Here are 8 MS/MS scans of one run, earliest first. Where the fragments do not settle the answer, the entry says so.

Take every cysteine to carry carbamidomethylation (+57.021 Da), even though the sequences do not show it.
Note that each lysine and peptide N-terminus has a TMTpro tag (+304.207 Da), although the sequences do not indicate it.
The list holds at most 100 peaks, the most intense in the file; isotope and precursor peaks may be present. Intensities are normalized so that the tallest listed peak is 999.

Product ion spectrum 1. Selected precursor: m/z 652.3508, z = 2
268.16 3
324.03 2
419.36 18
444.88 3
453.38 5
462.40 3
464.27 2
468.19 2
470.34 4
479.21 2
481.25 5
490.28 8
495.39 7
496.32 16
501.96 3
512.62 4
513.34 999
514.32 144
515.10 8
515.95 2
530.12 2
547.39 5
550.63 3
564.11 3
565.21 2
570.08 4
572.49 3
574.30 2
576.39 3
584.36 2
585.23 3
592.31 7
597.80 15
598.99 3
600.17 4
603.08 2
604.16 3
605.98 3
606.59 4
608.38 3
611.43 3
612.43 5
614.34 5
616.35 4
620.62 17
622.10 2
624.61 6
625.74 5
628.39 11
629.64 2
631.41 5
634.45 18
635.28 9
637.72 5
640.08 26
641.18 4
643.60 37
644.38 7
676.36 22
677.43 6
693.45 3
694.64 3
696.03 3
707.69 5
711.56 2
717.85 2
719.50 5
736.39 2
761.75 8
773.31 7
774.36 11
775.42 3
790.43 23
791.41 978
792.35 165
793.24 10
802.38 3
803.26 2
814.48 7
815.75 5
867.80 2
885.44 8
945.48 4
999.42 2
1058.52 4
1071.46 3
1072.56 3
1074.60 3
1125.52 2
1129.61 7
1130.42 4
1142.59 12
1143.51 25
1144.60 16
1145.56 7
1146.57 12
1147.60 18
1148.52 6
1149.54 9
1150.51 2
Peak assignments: {"513.34": "y5", "791.41": "b5", "792.35": "b5 iso1", "514.32": "y5 iso1", "643.60": "prec-H2O++", "676.36": "b4", "677.43": "b4 iso1"}
Best match: NAGEDPGLAR (85%)

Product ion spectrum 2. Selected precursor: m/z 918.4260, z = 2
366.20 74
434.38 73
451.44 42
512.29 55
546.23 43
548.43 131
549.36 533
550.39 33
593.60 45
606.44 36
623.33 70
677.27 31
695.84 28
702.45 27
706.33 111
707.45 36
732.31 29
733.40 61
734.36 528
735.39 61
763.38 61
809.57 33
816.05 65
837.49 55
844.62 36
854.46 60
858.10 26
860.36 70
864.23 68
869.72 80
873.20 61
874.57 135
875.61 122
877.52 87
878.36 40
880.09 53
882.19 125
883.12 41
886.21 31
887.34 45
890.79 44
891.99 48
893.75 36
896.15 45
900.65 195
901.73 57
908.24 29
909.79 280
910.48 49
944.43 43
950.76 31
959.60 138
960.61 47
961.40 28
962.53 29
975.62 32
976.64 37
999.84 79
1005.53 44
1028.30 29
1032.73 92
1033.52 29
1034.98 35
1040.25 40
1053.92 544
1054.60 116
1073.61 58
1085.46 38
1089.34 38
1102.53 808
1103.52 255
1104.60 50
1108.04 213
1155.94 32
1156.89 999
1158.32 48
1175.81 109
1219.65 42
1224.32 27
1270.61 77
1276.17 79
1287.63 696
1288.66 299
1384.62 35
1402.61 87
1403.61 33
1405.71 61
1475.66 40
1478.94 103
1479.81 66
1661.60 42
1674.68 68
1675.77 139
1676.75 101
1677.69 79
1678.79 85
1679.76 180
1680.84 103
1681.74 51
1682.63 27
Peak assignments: {"1102.53": "y9", "1287.63": "y11", "549.36": "b2", "734.36": "b4", "1288.66": "y11 iso1", "909.79": "prec-H2O++", "1103.52": "y9 iso1", "959.60": "b6", "706.33": "a4", "1402.61": "y12", "877.52": "y7", "1270.61": "y11-NH3", "434.38": "b1", "860.36": "y7-NH3", "735.39": "b4 iso1", "763.38": "y6", "1073.61": "b7", "960.61": "b6 iso1", "1005.53": "y8", "878.36": "y7 iso1", "1475.66": "b11", "606.44": "b3", "1384.62": "y12-H2O", "550.39": "b2 iso1", "1403.61": "y12 iso1"}
Best match: EN(+0.98)GQPQNCGGQWR (98%)

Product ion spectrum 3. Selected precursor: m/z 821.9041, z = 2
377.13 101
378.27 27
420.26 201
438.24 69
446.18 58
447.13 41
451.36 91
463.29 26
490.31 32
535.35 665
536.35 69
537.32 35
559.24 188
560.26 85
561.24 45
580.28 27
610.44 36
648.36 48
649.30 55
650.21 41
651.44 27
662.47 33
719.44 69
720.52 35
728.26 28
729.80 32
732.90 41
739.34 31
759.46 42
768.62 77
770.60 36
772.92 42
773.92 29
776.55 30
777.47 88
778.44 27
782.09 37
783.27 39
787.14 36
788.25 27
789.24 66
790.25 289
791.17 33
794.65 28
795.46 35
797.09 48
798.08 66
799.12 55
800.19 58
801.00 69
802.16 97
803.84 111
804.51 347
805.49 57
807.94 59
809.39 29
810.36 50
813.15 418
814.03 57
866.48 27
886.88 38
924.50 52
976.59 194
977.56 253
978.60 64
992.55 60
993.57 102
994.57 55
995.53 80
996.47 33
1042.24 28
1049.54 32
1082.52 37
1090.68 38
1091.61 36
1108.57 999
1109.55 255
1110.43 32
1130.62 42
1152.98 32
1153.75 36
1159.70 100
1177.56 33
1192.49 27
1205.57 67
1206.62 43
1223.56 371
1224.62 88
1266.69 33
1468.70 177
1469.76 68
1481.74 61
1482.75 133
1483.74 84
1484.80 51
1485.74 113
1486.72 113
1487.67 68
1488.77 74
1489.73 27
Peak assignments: {"1108.57": "y10", "535.35": "b2", "813.15": "prec-H2O++", "1223.56": "y11", "1109.55": "y10 iso1", "977.56": "b6-H2O or y9-NH3", "420.26": "b1", "976.59": "y9-H2O", "1468.70": "b11", "777.47": "b4", "1224.62": "y11 iso1", "995.53": "b6", "719.44": "y7", "536.35": "b2 iso1", "1469.76": "b11 iso1", "1205.57": "y11-H2O", "649.30": "b3", "924.50": "b5", "648.36": "y6", "759.46": "b4-H2O", "1082.52": "b7", "720.52": "y7 iso1", "996.47": "b6 iso1", "490.31": "y4", "778.44": "b4 iso1", "866.48": "y8"}
Best match: DN(+0.98)NQFASASLDR (95%)

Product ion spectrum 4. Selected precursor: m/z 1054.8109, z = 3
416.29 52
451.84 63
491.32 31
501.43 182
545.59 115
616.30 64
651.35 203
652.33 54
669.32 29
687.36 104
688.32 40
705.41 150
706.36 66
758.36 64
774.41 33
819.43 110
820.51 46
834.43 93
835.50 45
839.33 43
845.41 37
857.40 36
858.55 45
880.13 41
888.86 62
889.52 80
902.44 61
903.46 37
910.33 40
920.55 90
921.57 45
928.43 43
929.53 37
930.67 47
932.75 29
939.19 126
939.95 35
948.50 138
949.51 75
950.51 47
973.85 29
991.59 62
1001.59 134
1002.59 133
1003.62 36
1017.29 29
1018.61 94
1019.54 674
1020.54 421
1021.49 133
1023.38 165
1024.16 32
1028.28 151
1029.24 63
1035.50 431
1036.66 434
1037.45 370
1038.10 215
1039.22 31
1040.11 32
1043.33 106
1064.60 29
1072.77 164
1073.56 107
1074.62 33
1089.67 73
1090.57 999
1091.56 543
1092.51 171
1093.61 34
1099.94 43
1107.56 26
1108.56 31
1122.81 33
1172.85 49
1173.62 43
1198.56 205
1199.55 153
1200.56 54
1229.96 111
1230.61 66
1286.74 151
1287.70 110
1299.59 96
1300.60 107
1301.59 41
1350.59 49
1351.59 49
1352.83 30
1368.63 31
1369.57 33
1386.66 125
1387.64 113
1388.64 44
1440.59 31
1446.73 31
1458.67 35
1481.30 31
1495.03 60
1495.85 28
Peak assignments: {"1090.57": "b8", "1019.54": "b7", "1091.56": "b8 iso1", "1036.66": "y18++", "1035.50": "y8", "1020.54": "b7 iso1", "1198.56": "y9", "651.35": "b3", "1072.77": "y19++", "1199.55": "y9 iso1", "1286.74": "b10", "705.41": "y5", "948.50": "y7", "1001.59": "b7-H2O", "939.19": "y16++", "1386.66": "y11", "1387.64": "y11 iso1", "1229.96": "b21++", "1287.70": "b10 iso1", "819.43": "b5", "1300.60": "b22-H2O++", "687.36": "y5-H2O", "1299.59": "y10", "834.43": "y6", "920.55": "b6", "949.51": "y7 iso1", "706.36": "y5 iso1", "902.44": "b6-H2O", "652.33": "b3 iso1", "416.29": "y3", "820.51": "b5 iso1", "921.57": "b6 iso1", "835.50": "y6 iso1", "1369.57": "y11-NH3", "491.32": "b2", "1446.73": "b11", "1368.63": "y11-H2O"}
Best match: N(+0.98)ACPATVAPVCGSDASTYSNECELQR (98%)

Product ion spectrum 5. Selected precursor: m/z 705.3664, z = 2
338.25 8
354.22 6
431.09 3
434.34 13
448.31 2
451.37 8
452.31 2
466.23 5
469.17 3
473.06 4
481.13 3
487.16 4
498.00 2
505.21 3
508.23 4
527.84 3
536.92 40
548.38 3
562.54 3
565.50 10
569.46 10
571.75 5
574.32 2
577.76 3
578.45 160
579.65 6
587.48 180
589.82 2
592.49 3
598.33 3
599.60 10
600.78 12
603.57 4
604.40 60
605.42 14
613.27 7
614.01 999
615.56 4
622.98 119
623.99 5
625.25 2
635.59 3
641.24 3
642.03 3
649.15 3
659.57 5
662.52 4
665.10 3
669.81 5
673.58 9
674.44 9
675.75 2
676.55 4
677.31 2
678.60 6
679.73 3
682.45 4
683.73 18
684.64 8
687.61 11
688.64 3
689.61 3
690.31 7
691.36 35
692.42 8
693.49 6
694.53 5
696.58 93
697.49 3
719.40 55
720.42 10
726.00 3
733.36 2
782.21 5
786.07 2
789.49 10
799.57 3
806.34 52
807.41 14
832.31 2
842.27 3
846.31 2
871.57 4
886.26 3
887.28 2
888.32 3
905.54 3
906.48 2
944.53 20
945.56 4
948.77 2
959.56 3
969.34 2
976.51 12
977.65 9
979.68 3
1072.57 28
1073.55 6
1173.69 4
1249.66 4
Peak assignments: {"696.58": "prec-H2O++", "604.40": "b3", "719.40": "b4", "806.34": "y7", "1072.57": "b7", "807.41": "y7 iso1", "605.42": "b3 iso1", "720.42": "b4 iso1", "1073.55": "b7 iso1"}
Best match: EAVDPQQTAF (90%)

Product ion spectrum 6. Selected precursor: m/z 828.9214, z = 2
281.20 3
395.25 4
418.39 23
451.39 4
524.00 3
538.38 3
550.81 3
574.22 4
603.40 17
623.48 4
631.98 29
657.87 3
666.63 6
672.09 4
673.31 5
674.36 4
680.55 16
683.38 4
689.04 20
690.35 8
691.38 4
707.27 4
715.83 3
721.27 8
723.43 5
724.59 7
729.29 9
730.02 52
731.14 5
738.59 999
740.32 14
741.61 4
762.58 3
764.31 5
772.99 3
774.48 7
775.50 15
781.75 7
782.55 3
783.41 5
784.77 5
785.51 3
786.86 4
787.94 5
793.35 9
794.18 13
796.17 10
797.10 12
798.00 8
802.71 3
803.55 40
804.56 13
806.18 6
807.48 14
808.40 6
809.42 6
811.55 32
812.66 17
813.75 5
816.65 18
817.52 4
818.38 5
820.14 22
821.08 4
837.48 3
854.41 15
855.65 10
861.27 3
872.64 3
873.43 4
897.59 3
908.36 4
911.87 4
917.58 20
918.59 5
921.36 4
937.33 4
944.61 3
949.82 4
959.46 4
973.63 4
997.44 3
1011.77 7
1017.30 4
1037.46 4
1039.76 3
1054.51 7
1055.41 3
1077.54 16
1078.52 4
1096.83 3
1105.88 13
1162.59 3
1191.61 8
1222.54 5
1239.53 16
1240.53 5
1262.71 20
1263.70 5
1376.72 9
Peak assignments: {"803.55": "b5", "418.39": "b1", "820.14": "prec-H2O++", "917.58": "b6", "804.56": "b5 iso1", "918.59": "b6 iso1"}
Best match: LGQSLNCNANVY (90%)

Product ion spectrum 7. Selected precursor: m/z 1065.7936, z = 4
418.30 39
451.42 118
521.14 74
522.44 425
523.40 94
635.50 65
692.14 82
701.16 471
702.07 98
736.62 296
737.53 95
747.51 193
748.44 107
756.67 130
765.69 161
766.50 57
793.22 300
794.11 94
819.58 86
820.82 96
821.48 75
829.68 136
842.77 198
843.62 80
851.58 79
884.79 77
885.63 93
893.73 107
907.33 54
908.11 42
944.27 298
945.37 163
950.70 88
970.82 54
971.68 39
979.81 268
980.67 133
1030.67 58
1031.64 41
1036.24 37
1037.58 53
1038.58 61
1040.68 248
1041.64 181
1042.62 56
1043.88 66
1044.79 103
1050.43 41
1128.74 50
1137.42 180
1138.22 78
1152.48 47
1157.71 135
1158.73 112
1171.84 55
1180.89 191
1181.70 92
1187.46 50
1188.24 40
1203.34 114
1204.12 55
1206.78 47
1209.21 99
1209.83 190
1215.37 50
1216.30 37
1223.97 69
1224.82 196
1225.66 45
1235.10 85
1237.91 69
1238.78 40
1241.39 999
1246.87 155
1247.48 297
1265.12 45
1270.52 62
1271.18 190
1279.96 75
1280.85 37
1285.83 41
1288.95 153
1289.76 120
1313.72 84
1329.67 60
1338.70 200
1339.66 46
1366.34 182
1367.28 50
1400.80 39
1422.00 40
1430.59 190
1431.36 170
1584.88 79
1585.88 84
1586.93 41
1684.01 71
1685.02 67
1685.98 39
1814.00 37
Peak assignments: {"701.16": "y10++ or b11++", "522.44": "y2", "793.22": "b13++", "944.27": "y14++", "736.62": "y4", "979.81": "y15++", "1040.68": "b8-H2O", "842.77": "b14++", "747.51": "b5", "1180.89": "y19++", "1430.59": "y24++ or b25++", "1209.83": "y31+++", "1041.64": "b8-H2O iso1", "1137.42": "y18++", "765.69": "y11++", "1288.95": "y21++", "829.68": "y12++", "1157.71": "b9", "451.42": "y1", "1158.73": "b9 iso1", "748.44": "b5 iso1", "893.73": "y13++", "737.53": "y4 iso1", "523.40": "y2 iso1", "950.70": "b16++", "1585.88": "b13 iso1", "1584.88": "b13", "851.58": "y5", "1684.01": "b14", "1237.91": "b22++", "1685.02": "b14 iso1", "635.50": "y3", "1037.58": "y7", "1187.46": "b21++", "418.30": "b1", "1814.00": "y31++"}
Best match: LASGNPTIVQDAIVESSEGEATQQEPEHGEDTIAK selected as M+1 (70%); else LASGNPTIVQDAIVESSEGEATQQ(+0.98)EPEHGEDTIAK (15%); else LASGNPTIVQDAIVESSEGEATQ(+0.98)QEPEHGEDTIAK (10%)
The 1 Da shift has two readings: isotope or deamidation.

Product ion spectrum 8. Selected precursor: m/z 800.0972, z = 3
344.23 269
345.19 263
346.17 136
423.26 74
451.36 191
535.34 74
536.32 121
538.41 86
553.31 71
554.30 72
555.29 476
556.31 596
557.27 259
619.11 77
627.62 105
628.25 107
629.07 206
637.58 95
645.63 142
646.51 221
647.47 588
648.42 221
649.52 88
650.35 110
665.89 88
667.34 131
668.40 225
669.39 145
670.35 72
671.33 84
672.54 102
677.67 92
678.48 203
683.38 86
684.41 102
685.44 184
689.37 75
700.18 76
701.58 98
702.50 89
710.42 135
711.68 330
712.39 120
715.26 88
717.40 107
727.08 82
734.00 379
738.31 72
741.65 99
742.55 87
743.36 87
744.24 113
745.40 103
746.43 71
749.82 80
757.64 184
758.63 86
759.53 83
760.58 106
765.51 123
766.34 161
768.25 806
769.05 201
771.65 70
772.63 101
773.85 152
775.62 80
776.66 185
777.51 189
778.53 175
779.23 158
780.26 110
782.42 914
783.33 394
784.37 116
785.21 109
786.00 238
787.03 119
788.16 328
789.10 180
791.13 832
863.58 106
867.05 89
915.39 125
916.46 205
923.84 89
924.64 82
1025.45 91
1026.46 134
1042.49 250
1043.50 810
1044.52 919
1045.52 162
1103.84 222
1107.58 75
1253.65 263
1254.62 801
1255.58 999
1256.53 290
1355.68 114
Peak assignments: {"768.25": "b11++", "647.47": "y3", "711.68": "b10++", "648.42": "y3 iso1", "451.36": "y1", "776.66": "y4", "863.58": "y5", "1107.58": "y7", "554.30": "y7++"}
Best match: FGDSFVFEGMLSEPVK selected as M+1 (40%)

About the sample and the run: The sample analysed here came from Rattus norvegicus. Trypsin digestion, TMTpro 16-plex labelling, high pH reversed-phase fractionation (20 fractions), optional TiO2/FeNTA phosphopeptide enrichment, nano-LC-MS/MS on Orbitrap Fusion Lumos. Recorded for this sample: material: neurointermediate lobe of pituitary; strain: Sprague Dawley; fraction: 10. Digestion of the proteins employed trypsin. Setup: Orbitrap Fusion Lumos, CID. Fragment m/z values are accurate only to about 0.5.